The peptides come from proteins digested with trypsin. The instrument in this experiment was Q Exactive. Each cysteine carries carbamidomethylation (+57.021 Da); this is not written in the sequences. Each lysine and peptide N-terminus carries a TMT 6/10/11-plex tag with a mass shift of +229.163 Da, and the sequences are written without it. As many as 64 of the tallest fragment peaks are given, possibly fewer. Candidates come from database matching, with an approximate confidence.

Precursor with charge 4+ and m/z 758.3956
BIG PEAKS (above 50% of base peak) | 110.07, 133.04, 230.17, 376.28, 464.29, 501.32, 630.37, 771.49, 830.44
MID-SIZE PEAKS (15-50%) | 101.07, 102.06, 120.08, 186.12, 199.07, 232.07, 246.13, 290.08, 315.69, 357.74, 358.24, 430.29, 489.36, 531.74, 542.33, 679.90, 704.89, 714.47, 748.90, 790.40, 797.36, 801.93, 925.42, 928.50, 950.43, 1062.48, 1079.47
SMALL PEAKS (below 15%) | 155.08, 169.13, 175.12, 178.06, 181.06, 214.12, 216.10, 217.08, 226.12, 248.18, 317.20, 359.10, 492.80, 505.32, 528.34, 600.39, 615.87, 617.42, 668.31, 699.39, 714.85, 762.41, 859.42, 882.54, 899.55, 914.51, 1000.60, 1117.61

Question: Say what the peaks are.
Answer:
  175.12 y1+ +R
  668.31 y6+
  797.36 y7+ +E
  925.42 y8+ +Q
  1062.48 y9+ +H
  531.74 y9++
  714.85 y13++
  464.29 b4++
  492.80 b5++ +G
  542.33 b6++ +V
  615.87 b7++ +F
  679.90 b8++ +Q
  801.93 b10++ +ED
  830.44 b11++ +G
  928.50 b13++ +PV
  1117.61 b16++ +IHQ
  216.10 TGG internal
  101.07 immonium Q
  102.06 immonium E
  110.07 immonium H
  120.08 immonium F
  230.17 intact tag

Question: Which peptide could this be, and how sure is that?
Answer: {"QKPDGVFQEDGPVIHQEMTGGFR": 0.99}

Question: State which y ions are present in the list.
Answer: y1, y6, y7, y8, y9 and y13.

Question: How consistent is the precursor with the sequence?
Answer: Error +3.2 ppm vs. calculated m/z 758.3931.

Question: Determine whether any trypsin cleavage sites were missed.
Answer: There are none.